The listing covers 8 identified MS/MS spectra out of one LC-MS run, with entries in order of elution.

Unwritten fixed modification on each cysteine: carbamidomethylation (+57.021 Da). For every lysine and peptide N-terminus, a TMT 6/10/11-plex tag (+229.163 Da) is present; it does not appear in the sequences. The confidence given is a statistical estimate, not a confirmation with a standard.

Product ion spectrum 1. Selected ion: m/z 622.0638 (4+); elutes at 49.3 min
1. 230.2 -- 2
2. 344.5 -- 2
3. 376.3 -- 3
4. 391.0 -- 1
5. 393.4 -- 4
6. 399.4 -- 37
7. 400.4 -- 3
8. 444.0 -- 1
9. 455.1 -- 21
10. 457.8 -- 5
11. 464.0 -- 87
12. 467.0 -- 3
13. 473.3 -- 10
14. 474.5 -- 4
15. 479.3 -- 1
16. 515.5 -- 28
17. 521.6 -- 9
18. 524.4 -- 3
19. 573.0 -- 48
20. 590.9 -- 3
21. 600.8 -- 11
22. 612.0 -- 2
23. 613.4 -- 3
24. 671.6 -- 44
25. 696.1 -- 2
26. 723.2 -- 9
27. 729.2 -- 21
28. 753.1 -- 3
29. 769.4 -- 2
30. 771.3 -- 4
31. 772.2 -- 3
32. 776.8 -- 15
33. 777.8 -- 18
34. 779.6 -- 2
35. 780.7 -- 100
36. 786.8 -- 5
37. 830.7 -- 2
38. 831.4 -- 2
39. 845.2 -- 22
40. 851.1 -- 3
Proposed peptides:
1) GIGGRDEDDGGGEDEPARPK: high
Formula: C96[13C]8H167N29[15N]2O39
Backbone bonds with an ion: 9 of 19
Explained peaks: 376.3 is y1 +K, 473.3 is y2 +P, 399.4 is y5++ +PAR, 464.0 is y6++ +E, 521.6 is y7++ +D, 671.6 is y11++, 729.2 is y12++ +D, 851.1 is y14++ +ED, 393.4 is b6++, 457.8 is b7++ +E, 515.5 is b8++ +D, 573.0 is b9++ +D, 723.2 is b13++, 780.7 is b14++ +D, 845.2 is b15++ +E, 771.3 is b14-H2O++, 777.8 is y13-NH3++ or y13-H2O++, 474.5 is y2 isotope

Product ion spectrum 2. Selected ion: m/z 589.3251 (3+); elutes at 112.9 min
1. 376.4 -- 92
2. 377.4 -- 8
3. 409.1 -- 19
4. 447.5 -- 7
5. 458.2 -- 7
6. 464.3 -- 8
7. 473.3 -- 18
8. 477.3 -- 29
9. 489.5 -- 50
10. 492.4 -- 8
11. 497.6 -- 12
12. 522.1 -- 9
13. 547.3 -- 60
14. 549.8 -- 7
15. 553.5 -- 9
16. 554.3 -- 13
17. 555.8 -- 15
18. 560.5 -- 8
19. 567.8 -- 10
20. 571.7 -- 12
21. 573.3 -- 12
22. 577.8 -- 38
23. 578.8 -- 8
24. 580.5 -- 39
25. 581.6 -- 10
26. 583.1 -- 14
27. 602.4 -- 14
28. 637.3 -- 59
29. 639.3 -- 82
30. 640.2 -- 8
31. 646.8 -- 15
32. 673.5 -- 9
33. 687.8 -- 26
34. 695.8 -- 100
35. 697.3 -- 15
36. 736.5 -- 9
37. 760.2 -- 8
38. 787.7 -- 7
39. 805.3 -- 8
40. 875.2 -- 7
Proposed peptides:
1) GCTDAEMVAILK: fairly high
Formula: C70[13C]8H134N16[15N]2O23S2
Backbone bonds with an ion: 5 of 11
Explained peaks: 376.4 is y1 +K, 489.5 is y2 +L, 602.4 is y3 +I, 673.5 is y4 +A, 447.5 is b2 +GC, 547.3 is b8++, 583.1 is b9++ +A, 639.3 is b10++ +I, 695.8 is b11++ +L, 377.4 is y1 isotope

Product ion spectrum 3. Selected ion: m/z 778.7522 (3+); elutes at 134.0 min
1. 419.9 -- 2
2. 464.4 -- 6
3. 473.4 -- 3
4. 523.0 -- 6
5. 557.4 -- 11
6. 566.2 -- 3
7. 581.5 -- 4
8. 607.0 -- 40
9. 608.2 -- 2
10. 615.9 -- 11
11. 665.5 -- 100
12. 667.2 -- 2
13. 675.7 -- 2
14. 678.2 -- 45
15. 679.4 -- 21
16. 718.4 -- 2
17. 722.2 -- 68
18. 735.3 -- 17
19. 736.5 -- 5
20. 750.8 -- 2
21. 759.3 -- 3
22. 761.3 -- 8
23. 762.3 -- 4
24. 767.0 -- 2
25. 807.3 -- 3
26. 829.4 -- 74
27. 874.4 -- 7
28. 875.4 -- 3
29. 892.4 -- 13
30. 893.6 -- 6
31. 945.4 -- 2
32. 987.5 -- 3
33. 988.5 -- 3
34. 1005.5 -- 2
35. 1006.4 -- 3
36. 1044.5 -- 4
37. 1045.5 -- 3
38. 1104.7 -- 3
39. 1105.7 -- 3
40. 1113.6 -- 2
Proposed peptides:
1) TPEDTTAVSVVLLTPYGADR: fairly high
Formula: C100[13C]4H169N24[15N]O35
Backbone bonds with an ion: 7 of 19
Explained peaks: 678.2 is y6, 892.4 is y8 +LT, 1005.5 is y9 +L, 1104.7 is y10 +V, 557.4 is b3 +TPE, 945.4 is b7, 1044.5 is b8 +V, 615.9 is b10++ +SV, 665.5 is b11++ +V, 722.2 is b12++ +L, 829.4 is b14++ +LT, 761.3 is y7-H2O, 1113.6 is b9-H2O, 607.0 is b10-H2O++, 679.4 is y6 isotope, 893.6 is y8 isotope

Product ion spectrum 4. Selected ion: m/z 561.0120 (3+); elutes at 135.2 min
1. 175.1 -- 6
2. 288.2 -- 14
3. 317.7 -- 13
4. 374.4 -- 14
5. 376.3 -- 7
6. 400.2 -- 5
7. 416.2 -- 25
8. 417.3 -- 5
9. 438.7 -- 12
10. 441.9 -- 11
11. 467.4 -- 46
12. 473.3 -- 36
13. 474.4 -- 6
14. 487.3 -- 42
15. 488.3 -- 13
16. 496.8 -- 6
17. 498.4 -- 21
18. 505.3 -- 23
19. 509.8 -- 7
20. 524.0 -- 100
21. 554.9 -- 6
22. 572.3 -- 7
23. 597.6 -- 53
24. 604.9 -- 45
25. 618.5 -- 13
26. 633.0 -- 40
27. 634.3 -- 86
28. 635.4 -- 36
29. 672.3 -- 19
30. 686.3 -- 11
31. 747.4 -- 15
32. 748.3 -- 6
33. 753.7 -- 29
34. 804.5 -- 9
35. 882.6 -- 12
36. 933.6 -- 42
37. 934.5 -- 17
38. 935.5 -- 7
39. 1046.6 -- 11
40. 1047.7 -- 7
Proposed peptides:
1) DIITPIINVGQLR: high
Formula: C73[13C]4H134N19[15N]O21
Backbone bonds with an ion: 8 of 12
Explained peaks: 175.1 is y1 +R, 288.2 is y2 +L, 416.2 is y3 +Q, 473.3 is y4 +G, 572.3 is y5 +V, 686.3 is y6 +N, 400.2 is y7++ +I, 505.3 is y9++ +PI, 672.3 is b4, 882.6 is b6 +PI, 441.9 is b6++, 498.4 is b7++ +I, 604.9 is b9++ +NV, 417.3 is y3 isotope, 474.4 is y4 isotope

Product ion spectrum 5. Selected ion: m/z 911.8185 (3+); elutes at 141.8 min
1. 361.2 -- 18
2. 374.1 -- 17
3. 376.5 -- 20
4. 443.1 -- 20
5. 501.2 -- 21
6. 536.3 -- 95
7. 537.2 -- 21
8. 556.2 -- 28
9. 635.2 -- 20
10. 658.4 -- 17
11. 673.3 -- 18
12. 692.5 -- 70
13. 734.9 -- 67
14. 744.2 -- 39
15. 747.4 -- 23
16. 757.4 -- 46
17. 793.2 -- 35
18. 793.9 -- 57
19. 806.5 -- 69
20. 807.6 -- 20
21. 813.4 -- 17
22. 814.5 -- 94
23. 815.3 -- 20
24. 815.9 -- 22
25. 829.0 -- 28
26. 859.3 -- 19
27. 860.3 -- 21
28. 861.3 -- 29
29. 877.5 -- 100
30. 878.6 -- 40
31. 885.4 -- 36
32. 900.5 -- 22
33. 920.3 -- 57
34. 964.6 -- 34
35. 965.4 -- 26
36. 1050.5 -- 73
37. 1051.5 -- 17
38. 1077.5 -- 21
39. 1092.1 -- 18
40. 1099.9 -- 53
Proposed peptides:
1) MPEAVGVPM(+15.99)ESIVASIANGVCK: high
Formula: C112[13C]8H203N27[15N]2O36S3
Backbone bonds with an ion: 12 of 21
Explained peaks: 536.3 is y2 +CK, 692.5 is y4 +GV, 806.5 is y5 +N, 877.5 is y6 +A, 1077.5 is y8 +SI, 361.2 is b1 +M, 658.4 is b4 +PEA, 757.4 is b5 +V, 814.5 is b6 +G, 744.2 is b12++, 793.9 is b13++ +V, 829.0 is b14++ +A, 964.6 is b17++ +SIA, 1050.5 is b19++ +NG, 1099.9 is b20++ +V, 734.9 is b12-H2O++, 537.2 is y2 isotope, 807.6 is y5 isotope, 815.3 is b6 isotope, 878.6 is y6 isotope

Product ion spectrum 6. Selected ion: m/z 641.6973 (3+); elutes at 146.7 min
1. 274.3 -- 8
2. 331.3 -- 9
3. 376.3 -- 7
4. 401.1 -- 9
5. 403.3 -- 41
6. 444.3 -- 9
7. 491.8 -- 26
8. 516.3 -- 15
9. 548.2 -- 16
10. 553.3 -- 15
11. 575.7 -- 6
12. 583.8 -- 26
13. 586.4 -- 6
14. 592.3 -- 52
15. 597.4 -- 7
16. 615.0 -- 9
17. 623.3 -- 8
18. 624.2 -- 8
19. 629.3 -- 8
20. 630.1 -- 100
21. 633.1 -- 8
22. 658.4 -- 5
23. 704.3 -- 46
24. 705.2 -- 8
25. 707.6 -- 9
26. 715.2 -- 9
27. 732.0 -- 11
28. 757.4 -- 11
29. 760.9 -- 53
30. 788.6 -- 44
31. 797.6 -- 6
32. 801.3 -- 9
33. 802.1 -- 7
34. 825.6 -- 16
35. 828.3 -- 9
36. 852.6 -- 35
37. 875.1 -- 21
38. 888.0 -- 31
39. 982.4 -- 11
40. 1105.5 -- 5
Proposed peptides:
1) DPSGEPAVLAQLLEVR: fairly high
Formula: C82[13C]4H144N21[15N]O27
Backbone bonds with an ion: 10 of 15
Explained peaks: 274.3 is y2 +VR, 403.3 is y3 +E, 516.3 is y4 +L, 629.3 is y5 +L, 757.4 is y6 +Q, 828.3 is y7 +A, 586.4 is b4, 715.2 is b5 +E, 982.4 is b8 +PAV, 491.8 is b8++, 548.2 is b9++ +L, 583.8 is b10++ +A, 704.3 is b12++ +QL, 760.9 is b13++ +L, 825.6 is b14++ +E, 875.1 is b15++ +V

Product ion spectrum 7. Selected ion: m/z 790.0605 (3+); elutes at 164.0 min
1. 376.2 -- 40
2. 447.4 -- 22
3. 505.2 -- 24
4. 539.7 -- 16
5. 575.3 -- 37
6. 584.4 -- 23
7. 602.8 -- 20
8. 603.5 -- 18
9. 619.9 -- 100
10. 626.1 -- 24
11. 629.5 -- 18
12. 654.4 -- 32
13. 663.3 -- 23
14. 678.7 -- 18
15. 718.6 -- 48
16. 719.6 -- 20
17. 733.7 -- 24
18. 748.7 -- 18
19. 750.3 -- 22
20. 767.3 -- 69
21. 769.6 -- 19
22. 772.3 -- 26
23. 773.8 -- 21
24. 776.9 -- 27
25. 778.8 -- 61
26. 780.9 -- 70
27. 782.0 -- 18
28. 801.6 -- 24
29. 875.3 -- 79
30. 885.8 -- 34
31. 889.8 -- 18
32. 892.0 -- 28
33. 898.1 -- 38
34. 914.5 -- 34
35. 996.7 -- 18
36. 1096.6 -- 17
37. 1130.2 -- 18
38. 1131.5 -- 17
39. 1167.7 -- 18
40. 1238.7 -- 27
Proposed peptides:
1) IFICMDSAASEFFDEK: high
Formula: C101[13C]8H164N20[15N]2O32S2
Backbone bonds with an ion: 10 of 15
Explained peaks: 376.2 is y1 +K, 505.2 is y2 +E, 767.3 is y4 +FD, 914.5 is y5 +F, 603.5 is b3 +IFI, 1096.6 is b7, 1167.7 is b8 +A, 584.4 is b8++, 1238.7 is b9 +A, 619.9 is b9++, 663.3 is b10++ +S, 801.6 is b12++ +EF, 875.3 is b13++ +F, 996.7 is b15++ +DE, 750.3 is y4-NH3, 654.4 is b10-H2O++, 575.3 is a3 or b8-H2O++

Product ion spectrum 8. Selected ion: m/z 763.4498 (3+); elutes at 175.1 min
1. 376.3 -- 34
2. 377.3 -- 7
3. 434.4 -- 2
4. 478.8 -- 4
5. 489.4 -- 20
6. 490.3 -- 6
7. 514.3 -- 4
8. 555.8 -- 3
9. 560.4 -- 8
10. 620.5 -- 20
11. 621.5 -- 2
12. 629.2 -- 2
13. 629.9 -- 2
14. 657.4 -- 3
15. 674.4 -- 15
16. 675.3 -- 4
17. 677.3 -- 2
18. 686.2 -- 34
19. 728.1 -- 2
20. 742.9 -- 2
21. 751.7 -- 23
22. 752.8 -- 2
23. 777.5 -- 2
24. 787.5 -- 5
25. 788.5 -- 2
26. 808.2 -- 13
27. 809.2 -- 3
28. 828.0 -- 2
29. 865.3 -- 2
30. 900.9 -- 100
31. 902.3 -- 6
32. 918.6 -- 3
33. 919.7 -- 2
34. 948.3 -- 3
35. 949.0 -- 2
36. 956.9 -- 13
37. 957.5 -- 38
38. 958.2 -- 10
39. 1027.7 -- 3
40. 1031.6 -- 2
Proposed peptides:
1) SPVSATLAATEIMLNAIK: high
Formula: C96[13C]8H180N22[15N]2O30S
Backbone bonds with an ion: 8 of 17
Explained peaks: 376.3 is y1 +K, 489.4 is y2 +I, 560.4 is y3 +A, 674.4 is y4 +N, 787.5 is y5 +L, 918.6 is y6 +M, 1031.6 is y7 +I, 1027.7 is b9, 514.3 is b9++, 686.2 is b12++ +TEI, 751.7 is b13++ +M, 808.2 is b14++ +L, 900.9 is b16++ +NA, 957.5 is b17++ +I, 657.4 is y4-NH3, 555.8 is b10-H2O++, 620.5 is b11-H2O++, 377.3 is y1 isotope, 490.3 is y2 isotope, 675.3 is y4 isotope, 788.5 is y5 isotope, 919.7 is y6 isotope

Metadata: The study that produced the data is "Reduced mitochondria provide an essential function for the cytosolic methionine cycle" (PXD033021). The sample was sourced from Paratrimastix pyriformis. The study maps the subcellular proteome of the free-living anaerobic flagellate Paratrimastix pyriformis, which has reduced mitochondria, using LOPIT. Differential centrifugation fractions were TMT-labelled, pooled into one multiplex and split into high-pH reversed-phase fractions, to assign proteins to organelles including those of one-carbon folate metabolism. Sample conditions: material: cells; tmt channels: differential centrifugation subcellular fractions (LOPIT). enzyme=trypsin. Recorded with CID fragmentation (instrument: Orbitrap Fusion). Fragments were measured at unit resolution, so match them within 0.5 m/z.